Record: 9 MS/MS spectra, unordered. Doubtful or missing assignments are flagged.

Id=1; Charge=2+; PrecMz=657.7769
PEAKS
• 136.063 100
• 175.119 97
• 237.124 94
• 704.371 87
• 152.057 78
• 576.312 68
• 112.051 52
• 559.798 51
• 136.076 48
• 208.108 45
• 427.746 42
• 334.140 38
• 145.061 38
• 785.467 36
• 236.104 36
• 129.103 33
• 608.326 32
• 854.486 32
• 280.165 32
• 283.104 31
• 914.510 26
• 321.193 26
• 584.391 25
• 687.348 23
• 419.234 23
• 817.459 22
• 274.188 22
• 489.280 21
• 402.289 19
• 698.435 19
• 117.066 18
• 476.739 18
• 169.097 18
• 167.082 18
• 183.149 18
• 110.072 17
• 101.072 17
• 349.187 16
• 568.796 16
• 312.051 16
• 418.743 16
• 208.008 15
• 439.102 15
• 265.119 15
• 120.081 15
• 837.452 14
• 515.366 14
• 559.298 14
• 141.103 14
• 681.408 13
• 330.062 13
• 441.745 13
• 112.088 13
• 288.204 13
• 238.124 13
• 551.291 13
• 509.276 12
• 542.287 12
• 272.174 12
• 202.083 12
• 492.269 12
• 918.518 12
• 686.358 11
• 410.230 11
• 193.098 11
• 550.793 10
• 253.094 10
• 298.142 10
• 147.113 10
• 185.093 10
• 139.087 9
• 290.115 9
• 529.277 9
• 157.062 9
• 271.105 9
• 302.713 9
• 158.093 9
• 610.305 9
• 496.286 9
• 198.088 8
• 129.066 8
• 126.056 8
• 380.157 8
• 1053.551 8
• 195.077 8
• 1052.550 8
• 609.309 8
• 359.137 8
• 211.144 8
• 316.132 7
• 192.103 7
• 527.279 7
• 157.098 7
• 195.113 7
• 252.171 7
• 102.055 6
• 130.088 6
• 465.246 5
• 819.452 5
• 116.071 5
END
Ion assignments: 175.12 y1, 274.19 y2, 402.29 y3, 515.37 y4, 265.12 b2, 158.09 y1-NH3, 584.39 y5-H3PO4, 698.44 y6-H3PO4, 785.47 y7-H3PO4, 476.74 y8-H3PO4^2, 334.14 b3-H3PO4, 237.12 a2, 112.09 imm. R-NH3, 136.08 imm. Y
Putative peptide: TYS(+79.97)SNS(+79.97)IKVR
Confidence in the match: 0.98
Could also be: none found
Chemical formula: C49H85N15O23P2
Backbone bonds with an ion: 5 of 9
From protein: Serine/threonine-protein kinase nrc-2 (nrc-2, O42626)
Species: Neurospora crassa
Stretches of unproven order: T1-Y2, S3-S6

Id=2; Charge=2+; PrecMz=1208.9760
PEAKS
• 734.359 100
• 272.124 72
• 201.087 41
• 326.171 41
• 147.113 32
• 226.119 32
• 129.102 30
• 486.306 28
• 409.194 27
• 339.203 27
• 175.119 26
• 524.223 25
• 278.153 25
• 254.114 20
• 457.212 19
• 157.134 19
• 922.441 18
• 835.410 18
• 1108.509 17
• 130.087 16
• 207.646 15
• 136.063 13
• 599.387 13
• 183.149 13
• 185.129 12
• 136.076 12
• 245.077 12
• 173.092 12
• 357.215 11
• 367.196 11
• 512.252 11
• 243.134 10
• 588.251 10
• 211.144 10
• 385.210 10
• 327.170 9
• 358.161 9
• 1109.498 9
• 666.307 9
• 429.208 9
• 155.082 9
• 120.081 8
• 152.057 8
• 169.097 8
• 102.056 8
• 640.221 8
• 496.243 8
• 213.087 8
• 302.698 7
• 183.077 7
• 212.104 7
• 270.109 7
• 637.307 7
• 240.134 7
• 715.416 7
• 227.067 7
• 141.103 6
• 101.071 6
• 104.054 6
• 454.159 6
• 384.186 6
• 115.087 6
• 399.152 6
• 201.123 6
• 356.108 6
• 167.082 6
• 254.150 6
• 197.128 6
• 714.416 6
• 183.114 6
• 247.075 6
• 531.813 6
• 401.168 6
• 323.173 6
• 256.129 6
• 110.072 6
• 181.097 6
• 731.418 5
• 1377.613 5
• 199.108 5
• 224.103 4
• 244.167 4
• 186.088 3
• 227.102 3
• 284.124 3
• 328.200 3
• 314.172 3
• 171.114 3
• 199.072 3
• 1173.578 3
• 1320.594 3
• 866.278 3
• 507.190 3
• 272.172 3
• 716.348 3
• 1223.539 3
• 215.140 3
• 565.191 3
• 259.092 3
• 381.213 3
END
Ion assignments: 147.11 y1, 278.15 y2, 409.19 y3, 524.22 y4, 637.31 y5, 734.36 y6, 835.41 y7, 922.44 y8, 1108.51 y10, 1223.54 y11, 1320.59 y12, 1377.61 y13, 201.09 b2, 272.12 b3, 385.21 b4, 129.10 y1-H2O, 130.09 y1-NH3, 507.19 y4-NH3, 716.35 y6-H2O, 183.08 b2-H2O, 254.11 b3-H2O, 367.20 b4-H2O, 496.24 b5-H2O, 102.06 a1, 173.09 a2, 357.22 a4, 155.08 int(GP), 157.13 int(AI-CO), 171.11 int(TP-CO), 181.10 int(TP-H2O), 183.15 int(PL-CO), 185.13 int(AI), 199.11 int(TP), 211.14 int(PL), 213.09 int(PD), 215.14 int(IE-CO), 227.07 int(ED-H2O), 243.13 int(IE), 245.08 int(ED), 247.08 int(DM), 270.11 int(GPD), 314.17 int(AIE), 326.17 int(PLD), 358.16 int(IED), 399.15 int(PDGE), 457.21 int(PLDM), 588.25 int(PLDMM), 104.05 imm. M
Putative peptide: EAAIEDEDS(+79.97)GPDGESTPLDMMK
Confidence in the match: 0.99
Could also be: none found
Chemical formula: C94H150N23O45PS2
Backbone bonds with an ion: 15 of 21
From protein: Uncharacterized protein (NCU00110, Q7RYL8)
Species: Neurospora crassa
Stretches of unproven order: E1-A2, E5-S9, G13-E14

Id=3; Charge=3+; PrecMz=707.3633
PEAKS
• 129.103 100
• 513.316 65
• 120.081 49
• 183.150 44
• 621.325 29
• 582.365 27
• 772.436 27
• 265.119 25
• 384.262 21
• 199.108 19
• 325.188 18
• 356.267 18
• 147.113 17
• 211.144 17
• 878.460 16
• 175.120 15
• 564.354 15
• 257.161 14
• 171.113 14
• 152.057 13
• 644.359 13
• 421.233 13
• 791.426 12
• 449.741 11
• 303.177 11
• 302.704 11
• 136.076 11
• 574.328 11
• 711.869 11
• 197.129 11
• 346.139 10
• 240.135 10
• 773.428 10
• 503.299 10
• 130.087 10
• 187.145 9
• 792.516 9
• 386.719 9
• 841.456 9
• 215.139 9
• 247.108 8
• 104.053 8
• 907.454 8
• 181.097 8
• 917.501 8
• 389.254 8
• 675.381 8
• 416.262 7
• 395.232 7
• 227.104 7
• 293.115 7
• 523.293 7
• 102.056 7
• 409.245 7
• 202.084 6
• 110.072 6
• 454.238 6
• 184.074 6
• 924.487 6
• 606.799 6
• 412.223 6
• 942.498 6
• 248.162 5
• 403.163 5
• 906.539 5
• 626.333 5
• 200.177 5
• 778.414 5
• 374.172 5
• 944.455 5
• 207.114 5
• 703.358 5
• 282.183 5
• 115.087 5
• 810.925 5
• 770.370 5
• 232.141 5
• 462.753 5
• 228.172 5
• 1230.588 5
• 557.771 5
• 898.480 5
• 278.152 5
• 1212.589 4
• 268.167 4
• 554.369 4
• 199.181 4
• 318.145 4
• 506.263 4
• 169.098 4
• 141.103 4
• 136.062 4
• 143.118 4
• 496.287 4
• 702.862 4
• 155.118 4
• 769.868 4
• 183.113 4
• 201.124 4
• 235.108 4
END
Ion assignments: 147.11 y1, 389.25 y4, 503.30 y5, 574.33 y6, 675.38 y7, 772.44 y8, 386.72 y8^2, 769.87 y15^2, 228.17 b2, 384.26 b4, 582.37 b6, 906.54 b9, 129.10 y1-H2O, 130.09 y1-NH3, 841.46 y9-H3PO4, 421.23 y9-H3PO4^2, 942.50 y10-H3PO4, 211.14 b2-NH3, 268.17 b3-NH3, 564.35 b6-H2O, 200.18 a2, 356.27 a4, 554.37 a6, 325.19 int(PIN), 395.23 int(VPTP), 409.25 int(PTPI), 412.22 int(PINS), 523.29 int(PTPIN), 770.37 y15^2 iso1
Putative peptide: KVGVPTPINSSTS(+79.97)PTANGGKK
Confidence in the match: 0.98
Could also be: none found
Chemical formula: C87H151N26O33P
Backbone bonds with an ion: 10 of 20
From protein: Protein phosphatase PP2A regulatory subunit B (rgb-1, V5IPN6)
Species: Neurospora crassa
Stretches of unproven order: K1-V2, G3-V4, P5-T6, P7-N9, S10-S13, G18-K20

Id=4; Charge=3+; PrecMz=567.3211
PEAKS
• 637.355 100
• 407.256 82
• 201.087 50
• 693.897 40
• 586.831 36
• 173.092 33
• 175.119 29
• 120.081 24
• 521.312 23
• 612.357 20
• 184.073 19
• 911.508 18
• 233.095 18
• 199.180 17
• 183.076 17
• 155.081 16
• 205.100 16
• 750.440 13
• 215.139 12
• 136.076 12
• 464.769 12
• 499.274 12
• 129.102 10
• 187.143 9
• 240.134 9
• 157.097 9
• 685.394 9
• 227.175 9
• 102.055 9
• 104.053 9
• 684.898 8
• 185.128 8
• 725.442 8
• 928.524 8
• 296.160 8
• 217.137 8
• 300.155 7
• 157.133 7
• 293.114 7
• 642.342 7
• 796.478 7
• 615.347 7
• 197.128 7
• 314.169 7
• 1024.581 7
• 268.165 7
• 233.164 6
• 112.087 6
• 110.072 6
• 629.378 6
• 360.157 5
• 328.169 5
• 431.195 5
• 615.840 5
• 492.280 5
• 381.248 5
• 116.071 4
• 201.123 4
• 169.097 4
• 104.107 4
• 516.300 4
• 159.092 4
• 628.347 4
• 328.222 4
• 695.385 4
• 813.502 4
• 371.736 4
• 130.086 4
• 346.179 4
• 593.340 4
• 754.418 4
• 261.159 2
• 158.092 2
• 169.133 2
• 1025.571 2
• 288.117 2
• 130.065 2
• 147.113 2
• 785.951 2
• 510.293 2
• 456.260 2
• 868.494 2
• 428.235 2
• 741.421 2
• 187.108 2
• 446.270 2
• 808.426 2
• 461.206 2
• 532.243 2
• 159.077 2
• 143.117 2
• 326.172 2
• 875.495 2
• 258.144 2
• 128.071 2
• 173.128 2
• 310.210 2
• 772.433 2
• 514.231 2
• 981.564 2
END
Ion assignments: 175.12 y1, 516.30 y4, 629.38 y5, 371.74 y6^2, 813.50 y7, 407.26 y7^2, 928.52 y8, 464.77 y8^2, 521.31 y9^2, 586.83 y10^2, 637.36 y11^2, 693.90 y12^2, 750.44 y13^2, 785.95 y14^2, 201.09 b2, 314.17 b3, 772.43 b7, 158.09 y1-NH3, 428.24 y3-NH3, 499.27 y4-NH3, 612.36 y5-NH3, 725.44 y6-NH3, 796.48 y7-NH3, 911.51 y8-NH3, 456.26 y8-NH3^2, 1024.58 y9-NH3, 628.35 y11-H2O^2, 684.90 y12-H2O^2, 183.08 b2-H2O, 296.16 b3-H2O, 510.29 b5-H2O, 754.42 b7-H2O, 102.06 a1, 173.09 a2, 157.13 int(AL-CO), 185.13 int(AL), 187.14 int(LT-CO), 197.13 int(LT-H2O), 199.18 int(LL-CO), 205.10 int(TM-CO), 215.14 int(LT), 227.18 int(LL), 233.10 int(TM), 300.16 int(IDA), 310.21 int(LLT-H2O), 328.17 int(LTM-H2O), 328.22 int(LLT), 346.18 int(LTM), 360.16 int(MID), 431.20 int(MIDA), 461.21 int(TMID), 104.05 imm. M, 112.09 imm. R-NH3, 685.39 y12-H2O^2 iso1
Putative peptide: EALLTMIDAILANRR
Confidence in the match: 0.99
Could also be: none found
Chemical formula: C73H130N22O22S
Backbone bonds with an ion: 12 of 14
From protein: Ras guanyl-nucleotide exchange factor RasGEF (NCU01782, Q7RYJ8)
Species: Neurospora crassa
Stretches of unproven order: A12-R14

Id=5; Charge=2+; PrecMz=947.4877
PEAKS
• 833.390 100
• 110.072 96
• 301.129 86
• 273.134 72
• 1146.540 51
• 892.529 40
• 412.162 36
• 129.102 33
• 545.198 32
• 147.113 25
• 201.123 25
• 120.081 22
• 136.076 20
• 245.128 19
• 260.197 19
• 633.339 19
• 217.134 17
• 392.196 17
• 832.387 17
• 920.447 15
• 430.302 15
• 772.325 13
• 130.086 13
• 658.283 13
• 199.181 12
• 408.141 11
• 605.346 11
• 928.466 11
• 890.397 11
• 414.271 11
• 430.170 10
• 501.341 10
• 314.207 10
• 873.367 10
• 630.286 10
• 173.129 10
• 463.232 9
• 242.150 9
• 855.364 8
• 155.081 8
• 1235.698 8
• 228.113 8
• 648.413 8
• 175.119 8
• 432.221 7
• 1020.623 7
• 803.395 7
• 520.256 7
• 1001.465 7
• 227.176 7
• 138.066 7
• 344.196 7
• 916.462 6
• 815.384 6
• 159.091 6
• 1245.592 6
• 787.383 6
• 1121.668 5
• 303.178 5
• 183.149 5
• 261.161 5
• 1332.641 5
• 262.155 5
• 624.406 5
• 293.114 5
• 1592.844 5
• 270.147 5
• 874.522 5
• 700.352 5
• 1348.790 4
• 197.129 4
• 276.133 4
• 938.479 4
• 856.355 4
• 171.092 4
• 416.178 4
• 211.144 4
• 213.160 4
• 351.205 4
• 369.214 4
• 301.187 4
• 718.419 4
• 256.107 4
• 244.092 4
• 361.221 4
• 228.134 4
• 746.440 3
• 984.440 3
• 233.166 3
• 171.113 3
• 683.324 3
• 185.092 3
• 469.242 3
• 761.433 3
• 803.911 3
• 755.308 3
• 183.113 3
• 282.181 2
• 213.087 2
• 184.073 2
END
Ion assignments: 175.12 y1, 303.18 y2, 432.22 y3, 920.45 y7, 1146.54 y9, 1332.64 y11, 201.12 b2, 314.21 b3, 183.11 b2-H2O, 173.13 a2, 938.48 prec-H2O^2, 120.08 imm. F, 136.08 imm. Y
Putative peptide: TVLFTSVPEPYLDEQR
Confidence in the match: 0.99
Could also be: none found
Chemical formula: C86H132N20O28
Backbone bonds with an ion: 8 of 15
From protein: DUF221 domain-containing protein (NCU06986, V5INW6)
Species: Neurospora crassa
Stretches of unproven order: T1-V2, F4-T5, S6-V7, P8-E9, P10-D13

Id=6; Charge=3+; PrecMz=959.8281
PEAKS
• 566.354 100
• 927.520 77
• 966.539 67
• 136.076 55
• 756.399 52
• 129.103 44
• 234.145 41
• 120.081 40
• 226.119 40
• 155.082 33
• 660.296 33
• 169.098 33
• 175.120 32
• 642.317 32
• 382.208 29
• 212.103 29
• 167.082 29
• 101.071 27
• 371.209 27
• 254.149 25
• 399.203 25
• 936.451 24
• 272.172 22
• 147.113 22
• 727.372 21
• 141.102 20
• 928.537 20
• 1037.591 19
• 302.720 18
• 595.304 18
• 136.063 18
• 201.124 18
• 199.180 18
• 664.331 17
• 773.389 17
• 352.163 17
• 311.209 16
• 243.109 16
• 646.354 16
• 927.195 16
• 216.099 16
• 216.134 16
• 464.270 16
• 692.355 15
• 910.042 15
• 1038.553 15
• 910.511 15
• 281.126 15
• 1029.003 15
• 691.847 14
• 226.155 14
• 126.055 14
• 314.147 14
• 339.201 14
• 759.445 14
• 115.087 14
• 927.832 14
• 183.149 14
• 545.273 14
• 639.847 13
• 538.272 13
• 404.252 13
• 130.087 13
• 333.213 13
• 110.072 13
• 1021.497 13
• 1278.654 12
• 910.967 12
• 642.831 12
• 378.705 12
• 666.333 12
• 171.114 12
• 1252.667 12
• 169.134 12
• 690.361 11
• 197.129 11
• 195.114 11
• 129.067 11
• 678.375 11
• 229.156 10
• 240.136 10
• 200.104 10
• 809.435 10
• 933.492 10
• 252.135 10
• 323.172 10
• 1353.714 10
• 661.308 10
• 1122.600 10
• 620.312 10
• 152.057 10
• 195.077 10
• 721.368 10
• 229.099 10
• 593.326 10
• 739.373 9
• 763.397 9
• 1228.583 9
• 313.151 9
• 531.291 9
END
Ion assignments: 175.12 y1, 272.17 y2, 531.29 y5, 756.40 y7, 378.71 y7^2, 966.54 y9, 1252.67 y12, 1353.71 y13, 171.11 b2, 664.33 b5, 642.32 b12^2, 691.85 b13^2, 727.37 b14^2, 739.37 y7-NH3, 566.35 b5-H3PO4, 593.33 b12-H3PO4^2, 678.38 b14-H3PO4^2, 200.10 int(AGA), 339.20 int(IPQ), 101.07 imm. Q, 692.36 b13^2 iso1
Putative peptide: GLRRT(+79.97)PPPEAGAVAATSQAPIPQGTTPR
Confidence in the match: 0.90
Could also be: none found
Chemical formula: C120H202N39O41P
Backbone bonds with an ion: 12 of 27
From protein: Kinetochore protein Sos7 coiled-coil domain-containing protein (NCU01971, Q7SE89)
Species: Neurospora crassa
Stretches of unproven order: G1-L2, R3-T5, P6-A12, S17-A19, P20-I21, P22-Q23, G24-T26

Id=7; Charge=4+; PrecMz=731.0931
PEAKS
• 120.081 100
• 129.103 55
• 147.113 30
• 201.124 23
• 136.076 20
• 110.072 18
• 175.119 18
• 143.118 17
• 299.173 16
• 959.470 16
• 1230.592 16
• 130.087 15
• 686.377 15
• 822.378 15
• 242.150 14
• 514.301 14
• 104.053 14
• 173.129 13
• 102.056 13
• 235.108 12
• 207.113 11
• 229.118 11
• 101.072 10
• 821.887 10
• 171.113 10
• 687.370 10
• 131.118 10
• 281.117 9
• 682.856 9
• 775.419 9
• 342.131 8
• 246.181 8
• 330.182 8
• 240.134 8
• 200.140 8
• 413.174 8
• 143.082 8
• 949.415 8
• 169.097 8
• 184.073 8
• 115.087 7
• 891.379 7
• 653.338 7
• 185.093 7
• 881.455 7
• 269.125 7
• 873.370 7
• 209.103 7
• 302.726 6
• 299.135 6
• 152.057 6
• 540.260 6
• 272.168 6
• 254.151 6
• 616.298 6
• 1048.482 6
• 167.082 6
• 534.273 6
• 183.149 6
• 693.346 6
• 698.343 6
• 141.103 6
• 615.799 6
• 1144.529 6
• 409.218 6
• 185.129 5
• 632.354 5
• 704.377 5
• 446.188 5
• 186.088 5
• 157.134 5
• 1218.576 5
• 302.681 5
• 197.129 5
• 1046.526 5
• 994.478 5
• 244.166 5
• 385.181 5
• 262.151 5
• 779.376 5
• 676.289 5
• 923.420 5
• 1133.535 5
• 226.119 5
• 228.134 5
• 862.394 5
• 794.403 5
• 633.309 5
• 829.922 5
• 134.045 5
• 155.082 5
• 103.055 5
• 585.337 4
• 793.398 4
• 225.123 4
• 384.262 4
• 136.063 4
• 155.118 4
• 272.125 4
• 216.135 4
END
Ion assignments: 175.12 y1, 262.15 y2, 409.22 y3, 633.31 y5, 959.47 y8, 1133.54 y10, 1230.59 y11, 615.80 y11^2, 821.89 y15^2, 822.38 y23^3, 269.13 b2-NH3, 540.26 b5-H2O, 653.34 b6-H2O, 891.38 b8-H2O, 446.19 b8-H2O^2, 102.06 a1, 272.13 int(PSS), 299.14 int(PSN), 101.07 imm. Q, 110.07 imm. H, 120.08 imm. F, 616.30 y11^2 iso1
Putative peptide: ERGNTLAS(+79.97)IASVPSNNPSSPTQSHFSR
Confidence in the match: 0.45
Could also be: ERGNT(+79.97)LASIASVPSNNPSSPTQSHFSR, probability 0.35; ERGNTLASIAS(+79.97)VPSNNPSSPTQSHFSR, probability 0.10
Same sequence; the site is what is uncertain.
From protein: RNA binding protein Jsn1 (NCU06199, Q7SBC4)
Species: Neurospora crassa

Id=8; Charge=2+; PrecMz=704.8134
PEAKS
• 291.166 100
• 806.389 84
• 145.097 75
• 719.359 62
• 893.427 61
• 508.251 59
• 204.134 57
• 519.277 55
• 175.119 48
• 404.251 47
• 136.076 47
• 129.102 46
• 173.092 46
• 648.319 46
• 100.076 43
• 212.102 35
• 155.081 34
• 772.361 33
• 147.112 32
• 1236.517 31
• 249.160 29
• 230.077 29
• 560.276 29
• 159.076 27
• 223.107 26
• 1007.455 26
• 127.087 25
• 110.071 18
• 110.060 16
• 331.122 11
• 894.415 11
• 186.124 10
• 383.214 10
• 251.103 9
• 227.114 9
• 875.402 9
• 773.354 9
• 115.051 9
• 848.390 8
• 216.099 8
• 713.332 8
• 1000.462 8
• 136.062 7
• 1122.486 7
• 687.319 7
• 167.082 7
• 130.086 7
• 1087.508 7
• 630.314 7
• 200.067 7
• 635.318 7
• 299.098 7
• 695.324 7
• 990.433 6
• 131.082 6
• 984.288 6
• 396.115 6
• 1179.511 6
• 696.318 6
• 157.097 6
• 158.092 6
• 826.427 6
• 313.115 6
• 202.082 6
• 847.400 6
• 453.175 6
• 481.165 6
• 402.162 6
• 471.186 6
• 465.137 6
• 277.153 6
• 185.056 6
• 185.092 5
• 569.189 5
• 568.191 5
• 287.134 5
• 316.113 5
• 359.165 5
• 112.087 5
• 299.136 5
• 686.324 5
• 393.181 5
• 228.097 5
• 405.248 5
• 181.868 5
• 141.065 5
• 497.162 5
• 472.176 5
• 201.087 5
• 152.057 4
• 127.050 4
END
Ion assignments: 147.11 y1, 204.13 y2, 291.17 y3, 404.25 y4, 519.28 y5, 648.32 y6, 719.36 y7, 806.39 y8, 893.43 y9, 1007.46 y10, 1122.49 y11, 1179.51 y12, 173.09 b2, 287.13 b4, 402.16 b5, 129.10 y1-H2O, 130.09 y1-NH3, 186.12 y2-H2O, 630.31 y6-H2O, 875.40 y9-H2O, 990.43 y10-NH3, 155.08 b2-H2O, 212.10 b3-H2O, 145.10 a2, 115.05 int(GG), 131.08 int(TG-CO), 141.07 int(TG-H2O), 159.08 int(TG), 201.09 int(AE), 202.08 int(NS), 216.10 int(TGG), 230.08 int(DN), 316.11 int(AED), 331.12 int(TGGD)
Putative peptide: ATGGDNSSAEDLSGK
Confidence in the match: 0.99
Could also be: none found
Chemical formula: C54H89N17O27
Backbone bonds with an ion: 13 of 14
From protein: Coatomer subunit beta (NCU04404, Q7RZ70)
Species: Neurospora crassa
Stretches of unproven order: A1-T2

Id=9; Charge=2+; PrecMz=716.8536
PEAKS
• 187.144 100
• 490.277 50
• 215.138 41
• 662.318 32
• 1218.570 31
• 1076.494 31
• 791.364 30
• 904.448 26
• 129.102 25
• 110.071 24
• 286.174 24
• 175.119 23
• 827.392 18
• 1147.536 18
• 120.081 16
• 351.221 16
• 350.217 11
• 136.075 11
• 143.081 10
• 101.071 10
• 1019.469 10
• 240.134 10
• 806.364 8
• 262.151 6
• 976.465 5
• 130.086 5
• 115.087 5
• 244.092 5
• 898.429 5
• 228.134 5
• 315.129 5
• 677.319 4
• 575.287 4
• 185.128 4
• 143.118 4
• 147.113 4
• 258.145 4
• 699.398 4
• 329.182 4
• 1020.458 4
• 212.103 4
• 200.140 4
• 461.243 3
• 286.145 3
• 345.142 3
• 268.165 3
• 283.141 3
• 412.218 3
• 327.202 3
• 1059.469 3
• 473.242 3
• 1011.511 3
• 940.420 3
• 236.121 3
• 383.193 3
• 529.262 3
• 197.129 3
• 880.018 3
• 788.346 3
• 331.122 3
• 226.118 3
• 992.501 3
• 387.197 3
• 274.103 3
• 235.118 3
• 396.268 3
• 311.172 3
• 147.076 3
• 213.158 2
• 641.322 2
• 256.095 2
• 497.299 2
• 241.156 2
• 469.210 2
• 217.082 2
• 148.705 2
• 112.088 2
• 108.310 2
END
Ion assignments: 175.12 y1, 262.15 y2, 461.24 y4, 575.29 y5, 662.32 y6, 791.36 y7, 904.45 y8, 1019.47 y9, 1076.49 y10, 1147.54 y11, 1218.57 y12, 215.14 b2, 286.17 b3, 529.26 b6, 1059.47 y10-NH3, 197.13 b2-H2O, 268.17 b3-H2O, 187.14 a2, 115.09 int(AA-CO), 143.08 int(AA), 185.13 int(IA), 217.08 int(ES), 244.09 int(AGD), 315.13 int(AAGD), 331.12 int(ESN), 101.07 imm. Q, 112.09 imm. R-NH3
Putative peptide: TIAAGDLESNAQSR
Confidence in the match: 0.99
Could also be: none found
Chemical formula: C57H97N19O24
Backbone bonds with an ion: 11 of 13
From protein: E3 ubiquitin-protein ligase TOM1-like (B11B22.010, Q9P4Z1)
Species: Neurospora crassa
Stretches of unproven order: T1-I2, A11-Q12

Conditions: The origin of the sample is Neurospora crassa. Protein digestion was performed with trypsin. The peptides were measured on Q Exactive.